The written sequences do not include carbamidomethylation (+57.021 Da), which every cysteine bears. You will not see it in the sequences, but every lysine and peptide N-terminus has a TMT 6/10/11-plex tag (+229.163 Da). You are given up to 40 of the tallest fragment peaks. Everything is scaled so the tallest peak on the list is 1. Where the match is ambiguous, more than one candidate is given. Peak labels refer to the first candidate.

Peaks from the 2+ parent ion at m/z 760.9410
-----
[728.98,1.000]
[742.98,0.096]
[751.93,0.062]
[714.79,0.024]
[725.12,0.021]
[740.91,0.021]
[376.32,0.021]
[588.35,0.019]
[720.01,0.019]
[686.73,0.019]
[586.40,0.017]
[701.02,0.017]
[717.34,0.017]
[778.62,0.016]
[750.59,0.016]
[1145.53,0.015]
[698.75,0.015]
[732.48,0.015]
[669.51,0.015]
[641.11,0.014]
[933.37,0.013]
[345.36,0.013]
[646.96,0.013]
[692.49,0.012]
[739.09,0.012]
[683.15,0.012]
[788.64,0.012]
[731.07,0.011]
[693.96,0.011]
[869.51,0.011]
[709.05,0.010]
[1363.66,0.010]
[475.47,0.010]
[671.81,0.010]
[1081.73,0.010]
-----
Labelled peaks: none made
Possible identities: no peptide assigned

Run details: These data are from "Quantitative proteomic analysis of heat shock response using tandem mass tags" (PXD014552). The biological source of the sample is Saccharomyces cerevisiae. Experimental condition: run type: fraction series; method: TMT 2-plex, multinotch SPS-MS3, Orbitrap Fusion; fraction: fraction 18. Low-resolution MS/MS; allow 0.5 m/z on fragment masses.